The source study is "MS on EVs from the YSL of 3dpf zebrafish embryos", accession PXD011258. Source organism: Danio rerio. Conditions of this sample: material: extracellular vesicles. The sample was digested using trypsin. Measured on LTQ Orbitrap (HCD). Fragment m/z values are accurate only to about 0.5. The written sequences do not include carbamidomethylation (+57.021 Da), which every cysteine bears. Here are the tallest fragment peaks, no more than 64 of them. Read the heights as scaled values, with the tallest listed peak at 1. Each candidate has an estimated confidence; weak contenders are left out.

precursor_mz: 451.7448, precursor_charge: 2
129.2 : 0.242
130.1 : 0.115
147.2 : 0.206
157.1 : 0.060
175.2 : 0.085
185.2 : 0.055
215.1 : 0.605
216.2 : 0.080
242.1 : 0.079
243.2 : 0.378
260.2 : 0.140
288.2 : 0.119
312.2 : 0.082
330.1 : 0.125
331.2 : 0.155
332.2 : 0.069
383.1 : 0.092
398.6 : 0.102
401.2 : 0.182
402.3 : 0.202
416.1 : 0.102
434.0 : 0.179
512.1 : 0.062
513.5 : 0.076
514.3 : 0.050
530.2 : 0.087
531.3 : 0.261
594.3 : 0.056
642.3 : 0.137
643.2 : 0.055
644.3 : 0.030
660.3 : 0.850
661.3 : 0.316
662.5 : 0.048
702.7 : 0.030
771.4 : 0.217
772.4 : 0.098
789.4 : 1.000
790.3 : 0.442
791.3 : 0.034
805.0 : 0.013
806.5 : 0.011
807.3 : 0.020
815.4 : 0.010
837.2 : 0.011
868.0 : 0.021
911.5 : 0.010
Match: IEEEAALK
Assignment confidence: confident
Also possible: nothing close
PTMs: none
Chemical formula: C39H67N9O15
Calculated monoisotopic mass: 901.4757 Da
Error: -0.7 ppm
Share of listed intensity explained: 68%
Source protein: Myosin-9a isoform X1 (myh9a, A0A8M2BD16)
Species: Danio rerio
Order not shown by the fragments: none
Fragment ions: 147.2 (y1), 215.1 (a2), 242.1 (y2-H2O), 243.2 (b2), 260.2 (y2), 331.2 (y3), 402.3 (y4), 514.3 (y5-NH3), 531.3 (y5), 642.3 (y6-H2O), 660.3 (y6), 661.3 (y6 isotope), 771.4 (y7-H2O), 789.4 (y7), 790.3 (y7 isotope)